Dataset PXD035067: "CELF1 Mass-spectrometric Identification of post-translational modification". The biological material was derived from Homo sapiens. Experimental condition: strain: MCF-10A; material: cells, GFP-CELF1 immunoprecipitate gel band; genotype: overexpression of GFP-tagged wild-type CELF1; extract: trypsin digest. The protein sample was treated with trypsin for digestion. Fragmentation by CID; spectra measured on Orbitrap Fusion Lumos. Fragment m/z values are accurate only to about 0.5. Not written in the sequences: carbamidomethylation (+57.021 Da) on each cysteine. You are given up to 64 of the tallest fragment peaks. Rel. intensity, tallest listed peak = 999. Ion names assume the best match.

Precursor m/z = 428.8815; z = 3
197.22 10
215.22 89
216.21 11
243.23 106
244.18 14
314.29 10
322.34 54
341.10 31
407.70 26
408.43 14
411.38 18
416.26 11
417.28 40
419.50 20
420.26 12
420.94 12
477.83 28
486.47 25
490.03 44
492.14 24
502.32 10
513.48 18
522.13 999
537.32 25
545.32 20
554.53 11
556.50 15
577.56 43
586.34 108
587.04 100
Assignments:
a2	215.22
b2	243.23
y8^2	486.47
y9^2	522.13
y10^2	586.34
Leading candidate: LEAQNALHNM[Oxidation]K [0.99]
Modifications: oxidation on M10 | Molecular formula: C53H89N17O18S | Theoretical neutral mass: 1283.6292 Da | Precursor error: -5.1 ppm | Explained intensity: 68% | Cleavages seen: 3 of 10 | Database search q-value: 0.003 | Protein: CUGBP Elav-like family member 1 (CELF1, Q92879) | Species: Homo sapiens | Precursor neutral mass: 1283.623 Da | Termini: one end was not made by the enzyme